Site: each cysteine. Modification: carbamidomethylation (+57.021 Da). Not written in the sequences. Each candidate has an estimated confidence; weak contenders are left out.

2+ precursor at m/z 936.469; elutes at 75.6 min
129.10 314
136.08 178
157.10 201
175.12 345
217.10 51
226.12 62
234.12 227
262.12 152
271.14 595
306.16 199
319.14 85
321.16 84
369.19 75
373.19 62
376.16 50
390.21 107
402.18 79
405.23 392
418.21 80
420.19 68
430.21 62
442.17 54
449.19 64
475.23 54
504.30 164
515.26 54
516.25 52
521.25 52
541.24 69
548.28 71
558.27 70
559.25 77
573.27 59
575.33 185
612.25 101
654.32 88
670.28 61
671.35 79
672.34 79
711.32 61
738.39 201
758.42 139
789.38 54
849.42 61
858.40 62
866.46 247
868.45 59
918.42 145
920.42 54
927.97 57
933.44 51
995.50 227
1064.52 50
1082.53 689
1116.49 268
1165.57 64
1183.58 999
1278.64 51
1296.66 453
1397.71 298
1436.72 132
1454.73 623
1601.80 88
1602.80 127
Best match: GVNFGTLTSEQYAVVMR
Assignment confidence: confident, 99%
Close rivals: n/a
Molecular formula: C82H130N22O26S; Cleavages seen: 15 of 16; Protein match: Uncharacterized protein (Esi_0016_0019, D7FLH0); Taxon: Ectocarpus siliculosus
Explained peaks:
a2: 129.10
immonium Y: 136.08
b2: 157.10
y1: 175.12
int. NF-CO: 234.12
int. NF: 262.12
b3: 271.14
y2: 306.16
int. NFG: 319.14
a4: 390.21
y3: 405.23
b4: 418.21
int. NFGT: 420.19
b5: 475.23
y4: 504.30
b6-H2O: 558.27
b6-NH3: 559.25
y5: 575.33
b7-H2O: 671.35
b7-NH3: 672.34
y6: 738.39
y7-NH3: 849.42
y7: 866.46
y8: 995.50
y9-H2O: 1064.52
y9: 1082.53
y10-H2O: 1165.57
y10: 1183.58
y11-H2O: 1278.64
y11: 1296.66
y12: 1397.71
y13-H2O: 1436.72
y13: 1454.73
y14: 1601.80
y14 iso1: 1602.80

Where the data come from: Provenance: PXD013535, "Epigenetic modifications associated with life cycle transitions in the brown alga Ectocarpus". Sample organism: Ectocarpus siliculosus. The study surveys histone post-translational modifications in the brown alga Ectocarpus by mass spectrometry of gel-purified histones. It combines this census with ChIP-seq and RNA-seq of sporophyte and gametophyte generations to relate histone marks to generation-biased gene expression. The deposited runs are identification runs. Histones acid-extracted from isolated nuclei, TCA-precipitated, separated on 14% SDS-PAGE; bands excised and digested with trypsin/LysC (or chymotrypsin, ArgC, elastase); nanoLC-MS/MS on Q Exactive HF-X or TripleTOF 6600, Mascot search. Sample details: strain: Ec32; material: histones from isolated nuclei; extract: acid-extracted histones, SDS-PAGE gel band, protease digest. The protease used was trypsin. Instrument: Q Exactive HF-X; fragmentation: HCD.